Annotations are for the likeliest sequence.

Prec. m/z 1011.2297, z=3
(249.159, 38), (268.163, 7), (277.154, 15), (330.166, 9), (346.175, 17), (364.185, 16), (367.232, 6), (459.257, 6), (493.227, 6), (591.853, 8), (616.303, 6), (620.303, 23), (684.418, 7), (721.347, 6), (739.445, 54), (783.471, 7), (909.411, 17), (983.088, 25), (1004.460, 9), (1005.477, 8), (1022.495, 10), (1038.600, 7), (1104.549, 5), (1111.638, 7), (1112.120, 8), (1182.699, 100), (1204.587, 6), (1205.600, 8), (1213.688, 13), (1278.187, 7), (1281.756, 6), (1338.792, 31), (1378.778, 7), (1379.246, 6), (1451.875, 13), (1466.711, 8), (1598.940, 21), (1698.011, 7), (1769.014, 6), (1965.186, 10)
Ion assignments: 739.445 [y7] | 1182.699 [y11] | 591.853 [y11++] | 1281.756 [y12 +V] | 1338.792 [y13 +G] | 1451.875 [y14 +L] | 1598.940 [y15 +F] | 1698.011 [y16 +V] | 1965.186 [y19 +PVA] | 983.088 [y19++] | 1111.638 [y21++ +EQ] | 1213.688 [y23++ +GF] | 1278.187 [y24++ +E] | 277.154 [b2 +YI] | 364.185 [b3 +S] | 1038.600 [y20-NH3++] | 346.175 [b3-H2O] | 459.257 [b4-H2O] | 249.159 [a2] | 268.163 [internal PVA] | 330.166 [internal SLE] | 367.232 [internal PVAV]
Possible sequences:
#1 YISLEGFEQPVAVFLGVPFAKPPLGSLR: 99%
Modifications: none; Chemical formula: C146H223N33O37; Mass error: +3.0 ppm; Explained intensity: 73%; Backbone bonds with an ion: 13 of 27; From protein: Carboxylesterase 1C (Ces1c, P23953); Organism: Mus musculus

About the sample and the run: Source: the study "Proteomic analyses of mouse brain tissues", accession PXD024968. The material is from Mus musculus. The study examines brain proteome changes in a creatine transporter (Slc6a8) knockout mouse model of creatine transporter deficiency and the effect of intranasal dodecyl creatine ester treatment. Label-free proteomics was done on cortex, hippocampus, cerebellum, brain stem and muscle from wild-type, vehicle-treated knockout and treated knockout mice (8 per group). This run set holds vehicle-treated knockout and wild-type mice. Cleaved with trypsin. Peptides were fragmented with HCD and the spectra were recorded on Q Exactive HF.